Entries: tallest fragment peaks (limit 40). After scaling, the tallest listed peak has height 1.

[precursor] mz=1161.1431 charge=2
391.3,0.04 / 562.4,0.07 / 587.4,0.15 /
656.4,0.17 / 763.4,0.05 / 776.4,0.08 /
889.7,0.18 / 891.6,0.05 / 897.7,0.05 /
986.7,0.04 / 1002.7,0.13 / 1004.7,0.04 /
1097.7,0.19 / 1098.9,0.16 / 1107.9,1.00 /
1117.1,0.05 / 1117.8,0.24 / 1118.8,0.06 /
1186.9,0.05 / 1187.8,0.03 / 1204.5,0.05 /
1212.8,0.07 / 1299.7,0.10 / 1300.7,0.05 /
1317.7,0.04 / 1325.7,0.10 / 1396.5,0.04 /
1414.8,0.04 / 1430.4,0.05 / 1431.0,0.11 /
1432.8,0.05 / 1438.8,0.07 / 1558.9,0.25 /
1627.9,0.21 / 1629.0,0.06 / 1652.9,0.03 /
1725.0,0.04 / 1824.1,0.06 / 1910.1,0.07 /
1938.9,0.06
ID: (+304.21)-SVATLILDSLLQC(+57.02)P(+15.99)VDTR, 35%
Precursor neutral mass: 2320.272 Da
Explained peaks: {"b_12": 1558.9, "b_8": 1117.8, "b_6": 889.7, "b_7": 1002.7, "b_11": 1431.0, "b_10-18": 1299.7, "b_5": 776.4, "b_3": 562.4, "b_8+i": 1118.8, "b_10-18+i": 1300.7, "y_7": 891.6, "y_6": 763.4, "y_12": 1432.8, "y_8": 1004.7, "y_12-18": 1414.8, "y_3": 391.3, "b_10": 1317.7, "y_8-18": 986.7}

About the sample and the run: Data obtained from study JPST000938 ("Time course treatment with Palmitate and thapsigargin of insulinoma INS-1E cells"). Sample species: Rattus rattus. Sample conditions: material: INS-1E insulinoma cells; strain: INS-1E. The proteins underwent trypsin digestion. Data were collected with CID fragmentation on LTQ Orbitrap Velos. Fragments were measured at unit resolution, so match them within 0.5 m/z.